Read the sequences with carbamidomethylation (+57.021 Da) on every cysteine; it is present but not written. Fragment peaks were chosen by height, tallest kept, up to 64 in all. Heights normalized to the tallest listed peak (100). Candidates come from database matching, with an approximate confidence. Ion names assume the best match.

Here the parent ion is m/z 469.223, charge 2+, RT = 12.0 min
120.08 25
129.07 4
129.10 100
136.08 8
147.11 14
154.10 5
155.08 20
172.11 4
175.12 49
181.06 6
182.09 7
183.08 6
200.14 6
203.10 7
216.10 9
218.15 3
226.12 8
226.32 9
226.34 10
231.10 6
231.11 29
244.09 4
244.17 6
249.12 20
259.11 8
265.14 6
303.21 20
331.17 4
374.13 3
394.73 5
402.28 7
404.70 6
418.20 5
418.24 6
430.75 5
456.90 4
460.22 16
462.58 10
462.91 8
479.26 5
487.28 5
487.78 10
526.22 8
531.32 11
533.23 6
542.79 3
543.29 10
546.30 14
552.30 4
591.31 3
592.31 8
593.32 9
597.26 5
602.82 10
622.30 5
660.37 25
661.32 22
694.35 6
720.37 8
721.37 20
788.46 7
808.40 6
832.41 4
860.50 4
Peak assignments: 147.11 y1 +K, 303.21 y2 +R, 418.24 y3 +D, 546.30 y4 +Q, 661.32 y5 +D, 331.17 y5^2+, 808.40 y6 +F, 404.70 y6^2+, 129.10 y1-H2O, 265.14 y4-NH3^2+, 259.11 b2-H2O, 374.13 b3-H2O, 249.12 a2, 460.22 prec-H2O^2+, 120.08 imm F
Putative IDs:
#1 EFDQDRK (0.99)
Formula: C39H60N12O15
Share of listed intensity explained: 39%
Bonds covered: 6 of 6
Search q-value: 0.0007
Protein: Microtubule-associated protein 2 (Map2, P15146)
Protein positions: 952-958
Taxon: Rattus norvegicus
Measured neutral mass: 936.431 Da
Order not fixed by the main ion series: none
Apparently also in the isolation window: QATENAKEEVKR (3+, m/z 468.25): 175.12 y1, 402.28 y3, 531.32 y4, 660.37 y5, 788.46 y6

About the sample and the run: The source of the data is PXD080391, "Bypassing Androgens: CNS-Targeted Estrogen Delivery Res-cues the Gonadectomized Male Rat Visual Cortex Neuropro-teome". The sample is from Rattus norvegicus. Cleavage enzyme: trypsin. Instrument used: Orbitrap Exploris 480.